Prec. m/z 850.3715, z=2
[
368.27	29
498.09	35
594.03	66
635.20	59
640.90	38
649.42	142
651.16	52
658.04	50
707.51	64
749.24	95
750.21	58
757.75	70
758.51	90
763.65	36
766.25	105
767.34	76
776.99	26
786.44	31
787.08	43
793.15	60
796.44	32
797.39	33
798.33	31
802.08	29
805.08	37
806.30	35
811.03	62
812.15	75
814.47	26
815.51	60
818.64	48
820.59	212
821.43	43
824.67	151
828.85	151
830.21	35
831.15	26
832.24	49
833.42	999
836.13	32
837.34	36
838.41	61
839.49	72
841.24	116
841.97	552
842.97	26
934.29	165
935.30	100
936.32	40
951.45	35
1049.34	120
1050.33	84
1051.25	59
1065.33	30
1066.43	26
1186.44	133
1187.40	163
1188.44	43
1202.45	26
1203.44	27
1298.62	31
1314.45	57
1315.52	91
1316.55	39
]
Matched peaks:
m/z 498.09: y3 +C(+57.02)YR
m/z 635.20: y4 +H
m/z 749.24: y5 +N
m/z 934.29: y7 +AN
m/z 1049.34: y8 +D
m/z 1186.44: y9 +H
m/z 1314.45: y10 +Q
m/z 757.75: y12²⁺ +TV
m/z 651.16: b6
m/z 766.25: b7 +D
m/z 837.34: b8 +A
m/z 951.45: b9 +N
m/z 1065.33: b10 +N
m/z 1202.45: b11 +H
m/z 368.27: b4-H2O
m/z 841.24: p-H2O²⁺
m/z 750.21: y5 isotope
m/z 935.30: y7 isotope
m/z 1050.33: y8 isotope
Best hit: ANTVQHDANNHC(+57.02)YR
Confidence in the match: confident, 99%
Explained intensity: 25% | Order taken from the database: A1-N2, T3-V4, C12-R14

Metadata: This sample is of Vibrio cholerae origin. The sample: strain: N16961 (El Tor O1); material: culture supernatant; genotype: rssP::kan (rhombosortase VC1981 insertion mutant); medium: LB broth; fraction: gel segment 10. Digestion: trypsin. These spectra were measured on LTQ Orbitrap Velos. Low-resolution MS/MS; allow 0.5 m/z on fragment masses.